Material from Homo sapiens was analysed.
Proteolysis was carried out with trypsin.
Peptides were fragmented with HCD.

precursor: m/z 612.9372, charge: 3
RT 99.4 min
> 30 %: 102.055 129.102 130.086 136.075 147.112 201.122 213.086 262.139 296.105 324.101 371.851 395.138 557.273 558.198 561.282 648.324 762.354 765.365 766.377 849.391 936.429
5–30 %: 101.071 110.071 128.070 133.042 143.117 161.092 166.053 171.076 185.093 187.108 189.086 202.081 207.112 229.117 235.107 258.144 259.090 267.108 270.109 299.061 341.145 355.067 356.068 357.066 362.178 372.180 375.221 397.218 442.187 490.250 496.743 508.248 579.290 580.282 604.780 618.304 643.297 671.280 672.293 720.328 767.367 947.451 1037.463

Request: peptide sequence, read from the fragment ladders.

For precursor m/z 612.9372 and charge 3+: neutral mass 1835.790 Da.

The y-ion series, read from the C-terminus, with a start of 19.018 (water plus a proton):
y1 147.112: +128.094 = K
y2 262.139: +115.027 = D
y3 375.221: +113.082 = L/I
y4 490.250: +115.029 = D
y5 561.282: +71.032 = A
y6 648.324: +87.042 = S
y7 762.354: +114.030 = N
y8 849.391: +87.037 = S
y9 936.429: +87.038 = S
y10 1037.463: +101.034 = T
From the last y ion to the intact peptide (MH+): 799.33 = a gap that this step does not resolve

b ions in order from the N-terminus, measured from a proton (1.007):
b2 324.101: +323.094 = a gap that may be C(+57.02) + Y (this step gives no order)
b3 395.138: +71.037 = A
b4 558.198: +163.060 = Y
b5 671.280: +113.082 = L/I

b 671.280 plus y 1037.463 differs from the neutral mass plus two protons by 129.06 = E

Result: [323.094]AYLETSSNSADLDK, incomplete where a mass is shown. Each L may be isoleucine.

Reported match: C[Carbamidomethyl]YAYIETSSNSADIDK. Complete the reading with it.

- C[Carbamidomethyl]Y: calculated 323.094, observed 323.094
Calculated mass 1835.788 Da; observed 1835.790 Da.

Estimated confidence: 99%
Matched peaks: 136.075 immonium Y, 395.138 b3, 147.112 y1, 102.055 immonium E, 849.391 y8, 296.105 a2, 262.139 y2, 129.102 y1-H2O, 762.354 y7, 558.198 b4, 648.324 y6, 936.429 y9, 130.086 y1-NH3, 561.282 y5, 324.101 b2, 201.122 int(DI-CO), 671.280 b5, 133.042 a1, 490.250 y4, 375.221 y3, 235.107 int(YA), 189.086 int(TS), 1037.463 y10, 207.112 int(YA-CO), 171.076 int(TS-H2O), 229.117 int(DI), 161.092 int(TS-CO), 202.081 int(SN)